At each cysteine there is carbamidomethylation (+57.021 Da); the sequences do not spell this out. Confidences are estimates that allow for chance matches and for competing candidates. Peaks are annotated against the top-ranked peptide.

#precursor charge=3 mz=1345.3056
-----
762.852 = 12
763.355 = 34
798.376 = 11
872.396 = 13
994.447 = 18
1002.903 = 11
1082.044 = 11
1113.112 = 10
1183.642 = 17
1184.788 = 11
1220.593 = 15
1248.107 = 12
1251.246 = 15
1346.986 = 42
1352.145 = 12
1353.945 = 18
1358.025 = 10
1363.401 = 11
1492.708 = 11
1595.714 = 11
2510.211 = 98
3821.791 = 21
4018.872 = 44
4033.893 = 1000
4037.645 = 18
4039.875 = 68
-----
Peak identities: 762.852: y14(2+); 1595.714: y15 +A; 798.376: y15(2+); 1082.044: b21(2+); 2510.211: b24 +EFA; 4033.893: precursor
Best match: LTAPVSLNAHVSPVCLAETSDEFAPGM(+15.99)TCVTSGWGVTR
Reliability: low
Close rivals: none
Measured neutral mass: 4032.895 Da

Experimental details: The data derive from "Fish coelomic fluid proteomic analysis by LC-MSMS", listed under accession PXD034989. Proteins were digested with trypsin. Instrument for these spectra: timsTOF Pro.